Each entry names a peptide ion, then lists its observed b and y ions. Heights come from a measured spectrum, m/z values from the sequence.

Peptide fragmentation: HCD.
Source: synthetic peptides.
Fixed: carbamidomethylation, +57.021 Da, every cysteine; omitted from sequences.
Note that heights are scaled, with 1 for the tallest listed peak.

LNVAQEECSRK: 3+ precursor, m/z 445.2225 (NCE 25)
147.113(0.07) [y1];228.134(0.30) [b2];327.203(0.03) [b3];404.685(0.06) [y6++];468.714(0.29) [y7++];504.232(0.75) [y8++]
550.277(0.05) [y4];553.767(1.00) [y9++];610.788(0.92) [y10++];679.319(0.04) [y5];808.362(0.10) [y6];936.420(0.04) [y7]
1007.457(0.04) [y8]

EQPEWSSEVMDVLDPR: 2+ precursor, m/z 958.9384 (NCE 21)
258.108(0.15) [b2];272.172(0.49) [y2];387.199(0.16) [y3];484.204(0.03) [b4];500.283(0.06) [y4];599.351(0.05) [y5]
670.283(0.07) [b5];714.378(0.11) [y6];757.315(0.03) [b6];830.388(1.00) [y14++];845.419(0.14) [y7];944.487(0.09) [y8]
973.390(0.04) [b8];1072.458(0.04) [b9];1160.562(0.08) [y10];1203.499(0.01) [b10];1247.594(0.19) [y11];1417.594(0.03) [b12]
1433.673(0.05) [y12];1645.705(0.03) [b14];1659.768(0.06) [y14]

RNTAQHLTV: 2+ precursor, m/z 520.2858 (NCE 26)
110.071(0.07) [immonium H];118.086(0.01) [y1];219.134(0.12) [y2];332.218(0.03) [y3];354.680(0.96) [b6++];411.222(1.00) [b7++]
443.236(0.02) [b4];461.746(0.81) [b8++];469.277(0.05) [y4];571.295(0.25) [b5];708.354(0.35) [b6];821.438(0.13) [b7]

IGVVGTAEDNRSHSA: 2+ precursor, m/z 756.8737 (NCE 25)
171.113(0.15) [b2];270.181(0.61) [b3];369.250(0.18) [b4];572.753(0.37) [y11++];622.287(0.62) [y12++];668.834(0.63) [b13++]
671.322(0.32) [y6];671.821(0.27) [y13++];700.332(0.24) [y14++];712.350(0.36) [b14++];786.349(0.18) [y7];915.391(0.40) [y8]
986.429(0.32) [y9];1087.476(0.23) [y10];1144.498(1.00) [y11];1199.601(0.16) [b12];1243.566(0.16) [y12]

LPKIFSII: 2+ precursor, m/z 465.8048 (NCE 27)
132.102(0.76) [y1];211.144(0.06) [b2];245.186(0.13) [y2];332.218(0.01) [y3];339.239(0.07) [b3];343.715(0.09) [b6++]
400.257(0.06) [b7++];409.263(0.35) [y7++];452.323(0.07) [b4];479.286(0.01) [y4];592.370(0.01) [y5];599.392(0.08) [b5]
686.424(1.00) [b6];720.465(0.12) [y6];799.508(0.73) [b7];817.518(0.40) [y7]

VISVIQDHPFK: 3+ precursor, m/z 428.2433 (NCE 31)
147.113(0.50) [y1];213.160(0.49) [b2];294.181(0.16) [y2];300.192(0.17) [b3];391.234(0.68) [y3];442.735(0.62) [y7++]
492.269(0.10) [y8++];528.293(0.22) [y4];535.785(0.40) [y9++];643.320(0.35) [y5];771.378(0.65) [y6];884.462(1.00) [y7]
983.531(0.05) [y8];1070.563(0.08) [y9]

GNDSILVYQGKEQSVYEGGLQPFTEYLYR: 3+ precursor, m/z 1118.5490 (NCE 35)
172.072(0.09) [b2];175.119(0.26) [y1];287.099(0.09) [b3];338.182(0.11) [y2];374.131(0.09) [b4];451.266(0.08) [y3]
487.215(0.07) [b5];544.774(0.02) [y8++];600.299(0.10) [b6];614.330(0.28) [y4];699.367(0.03) [b7];722.367(0.02) [y12++]
743.372(0.11) [y5];844.420(0.16) [y6];868.420(0.02) [y14++];991.488(0.12) [y7];1088.541(1.00) [y8];1216.600(0.17) [y9]
1304.648(0.02) [b12];1329.684(0.05) [y10];1386.705(0.06) [y11];1443.727(0.17) [y12];1572.769(0.07) [y13];1735.833(0.08) [y14]

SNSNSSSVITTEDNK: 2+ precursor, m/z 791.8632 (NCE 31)
147.113(0.07) [y1];202.082(0.69) [b2];261.156(0.31) [y2];289.114(0.22) [b3];376.183(0.25) [y3];403.157(0.05) [b4]
490.189(0.07) [b5];505.225(0.24) [y4];606.273(0.44) [y5];707.321(1.00) [y6];820.405(0.77) [y7];919.473(0.25) [y8]
1006.505(0.54) [y9];1093.537(0.38) [y10];1180.569(0.36) [y11];1294.612(0.13) [y12];1381.644(0.15) [y13]